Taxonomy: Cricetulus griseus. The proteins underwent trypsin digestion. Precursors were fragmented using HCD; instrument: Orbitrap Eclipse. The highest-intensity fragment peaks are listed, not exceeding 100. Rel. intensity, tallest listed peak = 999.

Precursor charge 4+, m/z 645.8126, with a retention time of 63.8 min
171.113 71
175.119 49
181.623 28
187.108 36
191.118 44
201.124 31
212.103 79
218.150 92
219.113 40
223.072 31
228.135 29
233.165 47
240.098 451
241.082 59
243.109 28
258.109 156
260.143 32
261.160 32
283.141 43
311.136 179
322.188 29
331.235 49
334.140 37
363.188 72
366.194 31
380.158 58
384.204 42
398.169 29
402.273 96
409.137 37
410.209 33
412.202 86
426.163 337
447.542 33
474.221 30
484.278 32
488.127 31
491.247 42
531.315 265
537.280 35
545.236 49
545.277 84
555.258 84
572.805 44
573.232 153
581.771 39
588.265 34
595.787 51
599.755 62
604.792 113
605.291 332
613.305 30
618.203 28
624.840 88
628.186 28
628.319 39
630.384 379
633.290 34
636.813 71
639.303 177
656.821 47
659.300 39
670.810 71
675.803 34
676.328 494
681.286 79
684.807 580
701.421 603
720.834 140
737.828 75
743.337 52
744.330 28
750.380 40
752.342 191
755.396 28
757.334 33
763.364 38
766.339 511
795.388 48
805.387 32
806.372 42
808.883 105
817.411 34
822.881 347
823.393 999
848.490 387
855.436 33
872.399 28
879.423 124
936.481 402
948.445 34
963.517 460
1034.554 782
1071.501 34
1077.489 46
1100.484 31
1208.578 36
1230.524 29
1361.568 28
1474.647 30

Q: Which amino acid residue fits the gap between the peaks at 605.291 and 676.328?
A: Difference 71.037, in line with alanine (A) (residue mass 71.037).

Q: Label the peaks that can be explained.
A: 363.188 = y3 +SEK; 491.247 = y4 +Q; 605.291 = y5 +N; 676.328 = y6 +A; 823.393 = y7 +F; 412.202 = y7^2; 936.481 = y8 +L; 171.113 = b2 +AV; 545.277 = b5 +MKD; 555.258 = b10^2; 1208.578 = b11 +V; 604.792 = b11^2; 684.807 = b12^2 +C[Carbamidomethyl]; 766.339 = b13^2 +Y; 822.881 = b14^2 +L; 879.423 = b15^2 +L; 474.221 = y4-NH3; 588.265 = y5-NH3; 659.300 = y6-NH3; 805.387 = y7-H2O; 806.372 = y7-NH3; 595.787 = b11-H2O^2; 675.803 = b12-H2O^2; 757.334 = b13-H2O^2

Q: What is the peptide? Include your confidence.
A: AVMKDPNDHTVC[Carbamidomethyl]YLLFANQSEK (near certain)
Apparently also in the isolation window: EQADFAVEALAK, 2+, precursor 646.33. Ions: 218.150 = y2; 258.109 = b2; 331.235 = y3; 402.273 = y4; 531.315 = y5; 630.384 = y6; 701.421 = y7; 848.490 = y8; 963.517 = y9; 1034.554 = y10